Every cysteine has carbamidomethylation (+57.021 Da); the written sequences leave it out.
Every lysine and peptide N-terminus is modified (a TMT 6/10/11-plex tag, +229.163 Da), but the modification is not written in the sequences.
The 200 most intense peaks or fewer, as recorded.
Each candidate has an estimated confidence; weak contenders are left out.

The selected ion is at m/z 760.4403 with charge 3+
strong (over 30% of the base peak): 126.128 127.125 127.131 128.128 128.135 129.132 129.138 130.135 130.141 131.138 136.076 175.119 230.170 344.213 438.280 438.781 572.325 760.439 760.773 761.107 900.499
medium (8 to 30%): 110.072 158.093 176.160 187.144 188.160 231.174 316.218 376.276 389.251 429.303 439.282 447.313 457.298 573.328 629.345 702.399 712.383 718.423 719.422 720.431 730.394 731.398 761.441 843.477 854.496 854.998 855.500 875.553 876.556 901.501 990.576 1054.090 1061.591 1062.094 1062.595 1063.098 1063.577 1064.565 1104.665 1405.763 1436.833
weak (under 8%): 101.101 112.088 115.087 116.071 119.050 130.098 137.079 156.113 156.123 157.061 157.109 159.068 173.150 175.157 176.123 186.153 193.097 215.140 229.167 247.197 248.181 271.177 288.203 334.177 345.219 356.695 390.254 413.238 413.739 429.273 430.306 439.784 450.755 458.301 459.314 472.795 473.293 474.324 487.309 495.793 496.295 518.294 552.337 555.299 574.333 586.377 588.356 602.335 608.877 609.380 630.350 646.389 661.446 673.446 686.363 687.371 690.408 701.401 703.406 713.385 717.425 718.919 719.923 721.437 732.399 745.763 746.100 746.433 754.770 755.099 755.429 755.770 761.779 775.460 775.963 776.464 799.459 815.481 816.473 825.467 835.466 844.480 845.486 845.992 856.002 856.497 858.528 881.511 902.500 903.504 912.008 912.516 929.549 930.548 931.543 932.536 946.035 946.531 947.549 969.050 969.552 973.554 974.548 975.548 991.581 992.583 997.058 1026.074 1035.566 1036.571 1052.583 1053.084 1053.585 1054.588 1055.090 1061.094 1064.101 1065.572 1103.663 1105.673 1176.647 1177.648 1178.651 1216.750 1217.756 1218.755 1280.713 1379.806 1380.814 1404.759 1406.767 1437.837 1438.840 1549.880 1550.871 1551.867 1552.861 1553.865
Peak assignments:
- y1 +R, 175.119
- y2 +L, 288.203
- y3 +T, 389.251
- y4 +E, 518.294
- y5 +K, 875.553
- y5(2+), 438.280
- y6 +D, 990.576
- y6(2+), 495.793
- y7 +L, 1103.663
- y7(2+), 552.337
- y8 +L, 1216.750
- y8(2+), 608.877
- y9 +Y, 1379.806
- y9(2+), 690.408
- y10 +G, 1436.833
- y11(2+) +L, 775.460
- y13(2+) +GT, 854.496
- y14(2+) +D, 912.008
- b1 +N, 344.213
- b2 +L, 457.298
- b3 +D, 572.325
- b4 +G, 629.345
- b5 +T, 730.394
- b6 +L, 843.477
- b7 +G, 900.499
- b9 +YL, 1176.647
- b11 +LD, 1404.759
- b12(2+) +K, 881.511
- b13(2+) +E, 946.035
- y1-18, 157.109
- y1-17, 158.093
- y2-17, 271.177
- y5-17, 858.528
- y5-18(2+), 429.273
- y6-17, 973.554
- b3-17, 555.299
- b5-18, 712.383
- b6-18, 825.467
- a1, 316.218
- a2, 429.303
- a5, 702.399
- a6, 815.481
- precursor-17(3+), 754.770
- precursor(3+), 760.439
- TL-28 internal, 187.144
- TL internal, 215.140
- LGY internal, 334.177
- KE-28 internal, 459.314
- DK internal, 473.293
- KE internal, 487.309
- LDK internal, 586.377
- KET internal, 588.356
- DKE internal, 602.335
- imm. R-17, 112.088
- imm. Y, 136.076
- whole tag, 230.170
- reporter ion, 126.128
- reporter ion, 127.125
- reporter ion, 127.131
- reporter ion, 128.128
- reporter ion, 128.135
- reporter ion, 129.132
- reporter ion, 129.138
- reporter ion, 130.135
- reporter ion, 130.141
- reporter ion, 131.138
- imm. Y iso1, 137.079
- y1 iso1, 176.123
- whole tag iso1, 231.174
- b1 iso1, 345.219
- y3 iso1, 390.254
- a2 iso1, 430.306
- y5(2+) iso1, 438.781
- y5(2+) iso2, 439.282
- y5(2+) iso3, 439.784
- b2 iso1, 458.301
- y6(2+) iso1, 496.295
- b3 iso1, 573.328
- b3 iso2, 574.333
- y8(2+) iso1, 609.380
- b4 iso1, 630.350
- a5 iso1, 703.406
- b5-18 iso1, 713.385
- b5 iso1, 731.398
- b5 iso2, 732.399
- precursor-17(3+) iso1, 755.099
- precursor-17(3+) iso2, 755.429
- precursor-17(3+) iso3, 755.770
- precursor(3+) iso1, 760.773
- precursor(3+) iso2, 761.107
- precursor(3+) iso3, 761.441
- y11(2+) iso1, 775.963
- y11(2+) iso2, 776.464
- b6 iso1, 844.480
- b6 iso2, 845.486
- y13(2+) iso1, 854.998
- y13(2+) iso2, 855.500
- y13(2+) iso3, 856.002
- y5 iso1, 876.556
- b7 iso1, 901.501
- b7 iso2, 902.500
- b7 iso3, 903.504
- y14(2+) iso1, 912.516
- b13(2+) iso1, 946.531
- y6 iso1, 991.581
- y6 iso2, 992.583
- y7 iso1, 1104.665
- y7 iso2, 1105.673
- b9 iso1, 1177.648
- b9 iso2, 1178.651
- y8 iso1, 1217.756
- y8 iso2, 1218.755
- y9 iso1, 1380.814
- b11 iso1, 1405.763
- b11 iso2, 1406.767
- y10 iso1, 1437.837
- y10 iso2, 1438.840
Putative peptide: NLDGTLGYLLDKETLR, probability 0.99
Explained intensity: 82% | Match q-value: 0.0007 | From protein: Protein zer-1 homolog (Zer1, Q80ZJ6) | Position in protein: 20-35 | Taxon: Mus musculus | Residues whose order the peaks leave open: none

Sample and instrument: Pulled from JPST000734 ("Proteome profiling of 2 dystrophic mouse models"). The sample was sourced from Mus musculus. The sample: strain: C57BL/6 background; material: tibialis anterior muscle; health: mixed: healthy and Duchenne muscular dystrophy models; time: 16 weeks of age; multiplexed genotypes: wild type, mdx, mdx52 (3 mice each); fraction: IEF fraction 47. Digestion protease: trypsin. Instrument: Q Exactive; fragmentation: HCD.